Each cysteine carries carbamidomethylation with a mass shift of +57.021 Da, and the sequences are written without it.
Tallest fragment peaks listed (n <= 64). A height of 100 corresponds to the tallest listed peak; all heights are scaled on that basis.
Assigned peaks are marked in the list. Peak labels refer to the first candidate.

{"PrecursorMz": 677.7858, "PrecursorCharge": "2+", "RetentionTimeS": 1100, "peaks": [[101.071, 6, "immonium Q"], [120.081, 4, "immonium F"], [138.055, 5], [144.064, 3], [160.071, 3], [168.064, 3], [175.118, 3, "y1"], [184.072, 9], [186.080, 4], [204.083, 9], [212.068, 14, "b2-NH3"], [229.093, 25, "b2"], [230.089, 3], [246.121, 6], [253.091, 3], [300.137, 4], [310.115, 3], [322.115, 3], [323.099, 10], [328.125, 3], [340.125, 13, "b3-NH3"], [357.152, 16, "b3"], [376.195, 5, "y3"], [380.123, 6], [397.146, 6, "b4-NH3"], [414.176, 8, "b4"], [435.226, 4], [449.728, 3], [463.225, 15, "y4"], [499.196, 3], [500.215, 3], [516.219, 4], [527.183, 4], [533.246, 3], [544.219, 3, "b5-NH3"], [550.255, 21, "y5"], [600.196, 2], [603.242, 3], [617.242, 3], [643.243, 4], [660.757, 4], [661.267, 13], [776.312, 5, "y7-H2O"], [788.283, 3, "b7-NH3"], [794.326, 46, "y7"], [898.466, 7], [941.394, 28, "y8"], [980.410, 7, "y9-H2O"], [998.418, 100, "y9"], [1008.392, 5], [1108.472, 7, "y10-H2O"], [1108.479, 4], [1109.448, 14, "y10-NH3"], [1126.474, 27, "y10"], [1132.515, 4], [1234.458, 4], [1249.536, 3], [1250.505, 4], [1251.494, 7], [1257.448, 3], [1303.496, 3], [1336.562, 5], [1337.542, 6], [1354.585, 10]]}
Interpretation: NNQGFDESSSNR
How sure: 0.99
Lower-ranked matches: none found
Mods: none
Monoisotopic mass: 1353.5545 Da
Cleavages seen: 8 of 11
Protein's organism: Ornithodoros moubata
Order not shown by the fragments: D6-E7, S10-N11

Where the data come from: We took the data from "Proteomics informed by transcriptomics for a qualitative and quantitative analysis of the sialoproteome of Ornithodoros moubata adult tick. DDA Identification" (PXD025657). The biological material was derived from Ornithodoros moubata. The sample: material: saliva; time: adult. The digesting enzyme was trypsin. MS/MS acquired on TripleTOF 6600.